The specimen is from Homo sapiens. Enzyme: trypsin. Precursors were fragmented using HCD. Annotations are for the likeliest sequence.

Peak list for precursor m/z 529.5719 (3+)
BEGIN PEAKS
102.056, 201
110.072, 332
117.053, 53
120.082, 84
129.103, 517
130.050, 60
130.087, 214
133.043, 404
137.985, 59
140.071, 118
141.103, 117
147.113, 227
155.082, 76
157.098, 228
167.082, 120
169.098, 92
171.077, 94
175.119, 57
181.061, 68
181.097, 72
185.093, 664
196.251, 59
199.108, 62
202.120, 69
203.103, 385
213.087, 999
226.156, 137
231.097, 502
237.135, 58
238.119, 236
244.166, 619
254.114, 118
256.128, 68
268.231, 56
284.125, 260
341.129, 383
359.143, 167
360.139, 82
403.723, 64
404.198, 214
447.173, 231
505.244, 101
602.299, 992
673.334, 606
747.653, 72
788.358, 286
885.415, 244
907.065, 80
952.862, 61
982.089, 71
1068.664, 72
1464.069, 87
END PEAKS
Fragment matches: 102.06 imm. E; 129.10 y1-H2O; 130.09 y1-NH3; 133.04 imm. C(cam); 141.10 internal AP-CO; 147.11 y1; 157.10 internal SP-CO; 167.08 internal SP-H2O; 169.10 internal AP; 181.10 internal PT-H2O; 185.09 internal SP; 199.11 internal PT; 203.10 a2; 213.09 b2-H2O; 226.16 y2-H2O; 231.10 b2; 238.12 internal PSA-H2O; 244.17 y2; 256.13 internal PSA; 284.13 internal APD; 360.14 b3; 404.20 y3; 447.17 b4; 505.24 y4; 602.30 y5; 673.33 y6; 788.36 y7; 885.42 y8
Sequence: TEESPSAPDAPTC[Carbamidomethyl]PK (confident, 99%)
Mods: carbamidomethylation on C13
Formula: C65H103N17O27S
Calculated mass: 1585.6930 Da
Share of listed intensity explained: 79%
Protein match: Procollagen C-endopeptidase enhancer 1 (PCOLCE, Q15113)
Protein positions: 306-320
Protein's organism: Homo sapiens
Precursor neutral mass: 1585.694 Da